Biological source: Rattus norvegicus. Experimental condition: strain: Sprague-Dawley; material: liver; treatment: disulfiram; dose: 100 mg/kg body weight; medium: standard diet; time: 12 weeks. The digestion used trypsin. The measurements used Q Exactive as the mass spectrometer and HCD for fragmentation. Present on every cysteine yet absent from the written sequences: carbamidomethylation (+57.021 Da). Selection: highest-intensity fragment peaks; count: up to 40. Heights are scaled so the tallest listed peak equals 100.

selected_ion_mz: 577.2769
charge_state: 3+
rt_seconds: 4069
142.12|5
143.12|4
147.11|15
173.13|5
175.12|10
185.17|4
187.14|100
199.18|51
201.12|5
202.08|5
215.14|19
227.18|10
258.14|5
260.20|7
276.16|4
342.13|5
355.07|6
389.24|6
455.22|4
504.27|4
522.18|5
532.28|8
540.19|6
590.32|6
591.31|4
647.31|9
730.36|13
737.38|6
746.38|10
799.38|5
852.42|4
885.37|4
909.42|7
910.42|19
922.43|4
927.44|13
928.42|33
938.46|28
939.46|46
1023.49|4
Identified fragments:
| m/z | ion |
|---|---|
| 175.12 | y1 |
| 532.28 | y4 |
| 647.31 | y5 |
| 746.38 | y6 |
| 885.37 | b9 |
Putative peptide: MGQPSDPTAVVDQQTR
ID confidence: high, 90%
Alternatives: none close
Modified residues: none
Formula: C70H116N22O27S
Calculated monoisotopic mass: 1728.8101 Da
Error: -0.7 ppm
Matched intensity: 8%
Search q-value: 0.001
Order not shown by the fragments: M1-A9, Q13-T15